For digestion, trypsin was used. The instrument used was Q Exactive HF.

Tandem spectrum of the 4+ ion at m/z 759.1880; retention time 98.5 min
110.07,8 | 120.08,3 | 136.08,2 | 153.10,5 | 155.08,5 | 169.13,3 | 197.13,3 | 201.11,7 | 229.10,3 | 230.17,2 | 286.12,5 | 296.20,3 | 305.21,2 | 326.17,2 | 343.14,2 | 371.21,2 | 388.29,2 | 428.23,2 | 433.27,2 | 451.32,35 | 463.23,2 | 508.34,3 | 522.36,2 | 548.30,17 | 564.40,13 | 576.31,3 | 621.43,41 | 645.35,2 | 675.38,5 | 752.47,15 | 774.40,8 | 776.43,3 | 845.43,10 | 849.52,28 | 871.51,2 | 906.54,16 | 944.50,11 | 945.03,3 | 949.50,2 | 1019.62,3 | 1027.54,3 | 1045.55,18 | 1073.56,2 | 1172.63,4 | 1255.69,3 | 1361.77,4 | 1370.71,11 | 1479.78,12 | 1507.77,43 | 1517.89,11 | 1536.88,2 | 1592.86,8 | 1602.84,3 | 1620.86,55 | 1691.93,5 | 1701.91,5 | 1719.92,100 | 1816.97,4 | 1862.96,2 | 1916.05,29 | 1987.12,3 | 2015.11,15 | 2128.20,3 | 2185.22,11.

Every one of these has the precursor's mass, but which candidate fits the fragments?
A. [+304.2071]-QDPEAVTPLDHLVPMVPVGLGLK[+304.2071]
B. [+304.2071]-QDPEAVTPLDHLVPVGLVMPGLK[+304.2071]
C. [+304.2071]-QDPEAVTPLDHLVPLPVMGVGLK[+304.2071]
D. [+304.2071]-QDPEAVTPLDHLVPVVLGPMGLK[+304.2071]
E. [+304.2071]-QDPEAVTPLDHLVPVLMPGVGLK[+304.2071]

The answer is D, [+304.2071]-QDPEAVTPLDHLVPVVLGPMGLK[+304.2071]. Number of matched b and y ions: 16 for A, 19 for B, 16 for C, 24 for D and 17 for E.

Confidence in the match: near certain, 99%
Fragment ions: imm(H) (110.07), GP internal (155.08), VP-CO internal (169.13), VP internal (197.13), PM-CO internal (201.11), PM internal (229.10), GPM internal (286.12), VPV internal (296.20), whole tag (305.21), PLD internal (326.17), GPMG internal (343.14), b1 (433.27), y1 (451.32), PLDH internal (463.23), b2 (548.30), y2 (564.40), PLDHL internal (576.31), y3 (621.43), b3 (645.35), PLDHLV internal (675.38), y4 (752.47), b4 (774.40), b5 (845.43), y5 (849.52), y6 (906.54), b6 (944.50), y7 (1019.62), b7-H2O (1027.54), b7 (1045.55), b9 (1255.69), b10 (1370.71), a11 (1479.78), b11 (1507.77), a12 (1592.86), b12-H2O (1602.84), b12 (1620.86), a13 (1691.93), b13-H2O (1701.91), b13 (1719.92), b14 (1816.97), b15 (1916.05), a16 (1987.12), b16 (2015.11), b17 (2128.20), b18 (2185.22)